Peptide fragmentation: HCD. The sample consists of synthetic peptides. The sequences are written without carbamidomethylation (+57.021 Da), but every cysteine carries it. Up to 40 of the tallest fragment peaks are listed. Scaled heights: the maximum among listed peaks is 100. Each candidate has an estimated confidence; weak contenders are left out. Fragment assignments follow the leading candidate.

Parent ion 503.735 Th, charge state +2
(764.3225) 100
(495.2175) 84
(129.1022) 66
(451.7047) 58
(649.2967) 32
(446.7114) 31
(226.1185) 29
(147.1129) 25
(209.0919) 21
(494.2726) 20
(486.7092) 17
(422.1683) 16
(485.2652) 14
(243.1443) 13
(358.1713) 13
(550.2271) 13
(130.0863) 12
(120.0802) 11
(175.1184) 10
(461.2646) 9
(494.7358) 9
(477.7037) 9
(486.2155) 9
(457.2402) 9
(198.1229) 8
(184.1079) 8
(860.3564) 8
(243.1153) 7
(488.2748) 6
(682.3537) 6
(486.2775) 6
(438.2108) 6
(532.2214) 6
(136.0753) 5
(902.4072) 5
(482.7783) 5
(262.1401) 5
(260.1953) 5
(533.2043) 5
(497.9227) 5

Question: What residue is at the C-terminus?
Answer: Lysine, written K.

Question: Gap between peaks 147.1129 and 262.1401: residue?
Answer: Observed 115.0272, residue mass 115.0269, matched to aspartate (D).

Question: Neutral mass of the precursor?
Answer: 1005.455 Da, where the mass equals 2 times (m/z − 1.00728).

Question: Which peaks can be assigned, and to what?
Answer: 764.3225 is y6+, 495.2175 is p-NH3++, 129.1022 is y1-H2O+, 649.2967 is y5+, 446.7114 is y7++, 226.1185 is b2-NH3+, 147.1129 is y1+, 422.1683 is y3+, 243.1443 is b2+, 358.1713 is b3+, 550.2271 is y4+, 130.0863 is y1-NH3+, 457.2402 is b4+, 860.3564 is b7+, 532.2214 is y4-H2O+, 262.1401 is y2+, 533.2043 is y4-NH3+

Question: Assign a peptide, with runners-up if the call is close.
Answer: NKDVQCDK
Assignment confidence: 0.99